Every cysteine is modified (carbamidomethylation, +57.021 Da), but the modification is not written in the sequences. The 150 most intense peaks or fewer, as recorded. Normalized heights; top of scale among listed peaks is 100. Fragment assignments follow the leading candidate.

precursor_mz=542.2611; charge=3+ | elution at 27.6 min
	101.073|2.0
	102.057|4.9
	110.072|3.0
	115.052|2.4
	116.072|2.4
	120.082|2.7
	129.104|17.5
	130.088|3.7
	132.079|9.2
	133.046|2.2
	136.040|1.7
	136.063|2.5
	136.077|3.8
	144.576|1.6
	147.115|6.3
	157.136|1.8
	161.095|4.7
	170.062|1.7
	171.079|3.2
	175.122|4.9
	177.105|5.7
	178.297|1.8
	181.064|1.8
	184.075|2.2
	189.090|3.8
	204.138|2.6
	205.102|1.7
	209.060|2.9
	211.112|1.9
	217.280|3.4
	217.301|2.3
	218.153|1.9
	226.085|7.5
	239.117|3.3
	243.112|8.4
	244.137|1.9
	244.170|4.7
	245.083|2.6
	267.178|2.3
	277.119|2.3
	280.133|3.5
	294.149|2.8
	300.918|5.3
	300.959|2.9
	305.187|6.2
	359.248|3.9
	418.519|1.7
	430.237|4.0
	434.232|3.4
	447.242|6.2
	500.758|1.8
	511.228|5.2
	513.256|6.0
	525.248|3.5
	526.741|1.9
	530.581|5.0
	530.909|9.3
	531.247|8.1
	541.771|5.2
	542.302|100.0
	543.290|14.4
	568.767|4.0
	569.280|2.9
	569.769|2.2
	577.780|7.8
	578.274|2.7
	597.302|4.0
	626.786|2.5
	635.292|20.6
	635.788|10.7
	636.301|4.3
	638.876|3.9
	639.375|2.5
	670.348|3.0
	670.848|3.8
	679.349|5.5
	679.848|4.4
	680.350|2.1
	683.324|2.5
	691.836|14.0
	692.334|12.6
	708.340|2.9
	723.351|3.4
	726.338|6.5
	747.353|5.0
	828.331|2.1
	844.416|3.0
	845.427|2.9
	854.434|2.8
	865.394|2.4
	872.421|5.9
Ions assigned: 147.12 -> y1+ +K, 218.15 -> y2+ +A, 305.19 -> y3+ +S, 434.23 -> y4+ +E, 597.30 -> y5+ +Y, 726.34 -> y6+ +E, 854.43 -> y7+ +K, 513.26 -> y9++ +GN, 577.78 -> y10++ +E, 635.29 -> y11++ +D, 691.84 -> y12++ +L, 243.11 -> b2+ +NQ, 129.10 -> y1-H2O+, 130.09 -> y1-NH3+, 708.34 -> y6-H2O+, 568.77 -> y10-H2O++, 626.79 -> y11-NH3++, 683.32 -> y12-NH3++, 747.35 -> y13-NH3++, 226.09 -> b2-NH3+, 101.07 -> imm(Q), 102.06 -> imm(E), 136.08 -> imm(Y), 635.79 -> y11++ iso1, 692.33 -> y12++ iso1
First choice: NQLDEGNKEYESAK (99%)
Mods: none; Chemical formula: C67H105N19O28; Mass error: +14.6 ppm; Backbone bonds with an ion: 11 of 13; Residues whose order the peaks leave open: N1-Q2, G6-N7

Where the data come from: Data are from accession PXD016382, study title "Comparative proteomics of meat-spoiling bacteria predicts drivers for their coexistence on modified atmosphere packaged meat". Experimental condition: material: bacterial cells; medium: meat simulation medium; time: exponential growth phase. Digestion of the proteins employed trypsin. Measured on Q Exactive HF-X (HCD).